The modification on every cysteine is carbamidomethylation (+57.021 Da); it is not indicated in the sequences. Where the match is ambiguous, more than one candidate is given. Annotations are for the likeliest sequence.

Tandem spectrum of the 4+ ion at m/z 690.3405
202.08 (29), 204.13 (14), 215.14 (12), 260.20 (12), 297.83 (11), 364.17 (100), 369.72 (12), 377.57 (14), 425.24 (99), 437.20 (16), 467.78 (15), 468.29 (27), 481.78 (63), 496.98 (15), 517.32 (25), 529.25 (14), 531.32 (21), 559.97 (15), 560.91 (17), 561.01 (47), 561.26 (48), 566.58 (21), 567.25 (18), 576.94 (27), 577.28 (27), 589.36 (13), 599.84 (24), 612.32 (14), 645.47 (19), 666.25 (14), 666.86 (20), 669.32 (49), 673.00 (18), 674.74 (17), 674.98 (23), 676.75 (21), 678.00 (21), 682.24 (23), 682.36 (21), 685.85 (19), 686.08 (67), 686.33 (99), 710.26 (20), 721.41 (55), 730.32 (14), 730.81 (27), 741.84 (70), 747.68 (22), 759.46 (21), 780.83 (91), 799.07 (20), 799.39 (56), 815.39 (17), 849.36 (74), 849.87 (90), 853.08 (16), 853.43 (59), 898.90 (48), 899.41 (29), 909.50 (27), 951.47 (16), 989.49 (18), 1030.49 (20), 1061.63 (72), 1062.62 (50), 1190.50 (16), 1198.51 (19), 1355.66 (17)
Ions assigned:
- y3, 364.17
- p-NH3(4+) 13C, 686.33
- b7(2+), 425.24
- y13(2+), 780.83
- y14(2+), 849.36
- b9, 1061.63
- p-NH3(4+), 686.08
- b8(2+), 481.78
- b6, 721.41
- y15(2+), 898.90
- b2, 202.08
- b10(2+), 599.84
- b9(2+), 531.32
- y14(3+), 566.58
- y6, 710.26
- b20(3+), 799.07
- p-H2O(4+), 685.85
- y20(3+), 815.39
- y21(3+), 853.08
- y12(2+), 730.32
- y2, 204.13
Likeliest peptide: SNLLRHQLVHTGERPFYCADCGK
Certainty: firm
Theoretical neutral mass: 2757.3228 Da
Explained intensity: 45%
Bond coverage: 11 of 22
Measured neutral mass: 2757.333 Da
Stretches of unproven order: S1-N2, L4-H6, G12-Y17, C18-D20, G22-K23

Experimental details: This sample is of Homo sapiens origin. Conditions of this sample: strain: U2OS; treatment: hydroxyurea; time: 2 h; extract: His10-SUMO-2 conjugate purification (denaturing). The enzyme used for digestion was trypsin. Fragmentation | HCD.